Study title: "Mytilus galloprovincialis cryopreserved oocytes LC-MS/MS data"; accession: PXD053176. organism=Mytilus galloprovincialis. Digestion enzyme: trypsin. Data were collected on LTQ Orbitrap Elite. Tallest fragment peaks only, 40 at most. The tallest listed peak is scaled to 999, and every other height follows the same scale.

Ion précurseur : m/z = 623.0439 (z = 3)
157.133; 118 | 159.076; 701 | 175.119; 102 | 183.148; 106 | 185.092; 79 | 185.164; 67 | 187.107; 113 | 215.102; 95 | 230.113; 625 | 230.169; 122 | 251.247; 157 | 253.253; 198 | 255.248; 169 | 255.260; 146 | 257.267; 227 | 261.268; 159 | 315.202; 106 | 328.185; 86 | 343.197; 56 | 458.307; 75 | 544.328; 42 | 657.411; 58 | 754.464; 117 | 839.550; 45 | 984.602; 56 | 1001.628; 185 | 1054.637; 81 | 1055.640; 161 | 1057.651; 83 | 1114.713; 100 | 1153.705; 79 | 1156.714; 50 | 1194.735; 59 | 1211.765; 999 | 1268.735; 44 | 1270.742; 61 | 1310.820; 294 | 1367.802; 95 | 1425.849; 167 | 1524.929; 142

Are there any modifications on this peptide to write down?
Yes. The peptide carries the following: a TMT 6/10/11-plex tag on K11.

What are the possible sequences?
- TGAIVDVPIGK(tmt)EILGR (confident)

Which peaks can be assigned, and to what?
175.119  y1
458.307  y4
1001.628  y7
1114.713  y8
1211.765  y9
1425.849  y11
1524.929  y12
159.076  b2
230.113  b3
343.197  b4
984.602  y7-NH3
1194.735  y9-NH3
315.202  a4
187.107  int. VD-CO
215.102  int. VD
328.185  int. IVD
544.328  int. GK(tmt)E
657.411  int. IGK(tmt)E
754.464  int. PIGK(tmt)E
230.169  whole tag

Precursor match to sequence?
Theoretical m/z = 623.0453, thus error = -2.3 ppm.

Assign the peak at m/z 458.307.
m/z 458.307 corresponds to y4, i.e. the last 4 residues (ILGR), charge 1+.

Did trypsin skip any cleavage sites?
Total missed: 1 (after K11).